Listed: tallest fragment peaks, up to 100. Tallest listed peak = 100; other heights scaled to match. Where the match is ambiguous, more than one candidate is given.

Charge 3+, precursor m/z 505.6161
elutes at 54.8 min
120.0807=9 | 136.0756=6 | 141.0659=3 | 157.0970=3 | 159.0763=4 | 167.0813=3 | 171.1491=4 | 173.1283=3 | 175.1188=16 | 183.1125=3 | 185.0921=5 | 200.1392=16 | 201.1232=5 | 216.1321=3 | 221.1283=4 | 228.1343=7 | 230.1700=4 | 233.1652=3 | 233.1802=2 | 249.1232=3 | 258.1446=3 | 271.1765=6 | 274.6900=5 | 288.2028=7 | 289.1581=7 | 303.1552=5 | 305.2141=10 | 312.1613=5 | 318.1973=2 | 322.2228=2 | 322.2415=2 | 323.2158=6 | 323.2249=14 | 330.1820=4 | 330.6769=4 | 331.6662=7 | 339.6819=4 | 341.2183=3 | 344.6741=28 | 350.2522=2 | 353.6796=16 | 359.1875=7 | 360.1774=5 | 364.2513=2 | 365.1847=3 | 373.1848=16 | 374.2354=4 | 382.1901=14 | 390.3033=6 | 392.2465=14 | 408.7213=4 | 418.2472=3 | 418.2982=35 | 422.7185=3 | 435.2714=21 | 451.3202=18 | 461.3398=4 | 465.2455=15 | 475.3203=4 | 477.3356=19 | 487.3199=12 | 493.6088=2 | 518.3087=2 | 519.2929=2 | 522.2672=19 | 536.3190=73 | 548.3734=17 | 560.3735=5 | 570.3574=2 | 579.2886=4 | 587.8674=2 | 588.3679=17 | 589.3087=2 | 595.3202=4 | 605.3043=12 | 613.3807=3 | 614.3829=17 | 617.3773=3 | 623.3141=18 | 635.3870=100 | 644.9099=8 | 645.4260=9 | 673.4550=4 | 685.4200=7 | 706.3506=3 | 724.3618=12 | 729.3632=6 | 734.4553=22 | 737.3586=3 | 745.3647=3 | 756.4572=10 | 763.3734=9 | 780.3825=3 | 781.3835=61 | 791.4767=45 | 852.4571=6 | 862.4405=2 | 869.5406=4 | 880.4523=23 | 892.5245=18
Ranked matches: {"[TMTpro]-C[Carbamidomethyl]GTTGVVTFIR": "99%"}
Mods: a TMTpro tag on the N-terminus and carbamidomethylation on C1
Chemical formula: C60[13C]7H112N16[15N]2O19S
Mass error: +1.1 ppm
Explained intensity: 54%
Organism: Mus musculus
Residues the ladder does not order: none
Explained peaks:
* 120.0807 = Imm-F
* 141.0659 = internal-GT-H2O
* 157.0970 = internal-GV
* 159.0763 = internal-GT
* 173.1283 = internal-VT-CO
* 175.1188 = y1+
* 183.1125 = internal-VT-H2O
* 201.1232 = internal-VT
* 221.1283 = internal-TF-CO
* 249.1232 = internal-TF
* 258.1446 = internal-TGV
* 271.1765 = y2-NH3+
* 288.2028 = y2+
* 305.2141 = tag ion
* 318.1973 = y5++
* 418.2472 = y3-NH3+
* 435.2714 = y3+
* 465.2455 = b1+
* 518.3087 = y4-H2O+
* 519.2929 = y4-NH3+
* 522.2672 = b2+
* 536.3190 = y4+
* 595.3202 = a3+
* 605.3043 = b3-H2O+
* 617.3773 = y5-H2O+
* 623.3141 = b3+
* 635.3870 = y5+
* 706.3506 = b4-H2O+
* 724.3618 = b4+
* 734.4553 = y6+
* 763.3734 = b5-H2O+
* 781.3835 = b5+
* 791.4767 = y7+
* 852.4571 = a6+
* 862.4405 = b6-H2O+
* 880.4523 = b6+
* 892.5245 = y8+

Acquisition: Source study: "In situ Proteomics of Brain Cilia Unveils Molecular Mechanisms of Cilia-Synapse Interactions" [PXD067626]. Sample organism: Mus musculus. Conditions of this sample: extract: streptavidin-enriched biotinylated proteins; fraction: fraction 10. Digested with trypsin. Fragmentation type: HCD.